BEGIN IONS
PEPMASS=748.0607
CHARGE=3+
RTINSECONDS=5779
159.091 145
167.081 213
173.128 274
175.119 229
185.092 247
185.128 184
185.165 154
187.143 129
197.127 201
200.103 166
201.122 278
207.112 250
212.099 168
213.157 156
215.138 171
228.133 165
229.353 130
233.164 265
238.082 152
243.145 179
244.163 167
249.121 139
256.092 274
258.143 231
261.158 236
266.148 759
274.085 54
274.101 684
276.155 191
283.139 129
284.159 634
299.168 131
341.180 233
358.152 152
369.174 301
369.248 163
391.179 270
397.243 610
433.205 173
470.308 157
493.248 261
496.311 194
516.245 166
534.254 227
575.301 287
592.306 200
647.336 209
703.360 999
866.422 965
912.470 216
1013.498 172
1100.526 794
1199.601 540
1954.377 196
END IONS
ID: GDTIFIPSVLVSFYGAALDEK (confident, 99%)
Mass error: +1.5 ppm
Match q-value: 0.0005
Observed mass: 2241.160 Da
Order not shown by the fragments: G1-T3, I4-F5, P7-L10, G15-A16, A17-L18, E20-K21
Fragment annotation: 276.155 [y2] | 391.179 [y3] | 575.301 [y5] | 703.360 [y7] | 866.422 [y8] | 1013.498 [y9] | 1100.526 [y10] | 1199.601 [y11] | 274.101 [b3] | 534.254 [b5] | 647.336 [b6] | 258.143 [y2-H2O] | 256.092 [b3-H2O] | 369.174 [b4-H2O] | 516.245 [b5-H2O] | 912.470 [b9-H2O] | 167.081 [internal PS-H2O] | 185.092 [internal PS] | 185.128 [internal AL] | 185.165 [internal VL-CO] | 187.143 [internal TI-CO] | 197.127 [internal TI-H2O] | 200.103 [internal GAA] | 213.157 [internal VL] | 215.138 [internal TI] | 233.164 [internal IF-CO] | 261.158 [internal IF] | 266.148 [internal PSV-H2O] | 284.159 [internal PSV] | 397.243 [internal IPSV] | 496.311 [internal PSVLV]

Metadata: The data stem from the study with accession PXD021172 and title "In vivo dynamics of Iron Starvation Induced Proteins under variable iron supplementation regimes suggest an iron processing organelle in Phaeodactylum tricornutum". This one is from Phaeodactylum tricornutum. The sample was digested using trypsin. Measured on Q Exactive Plus.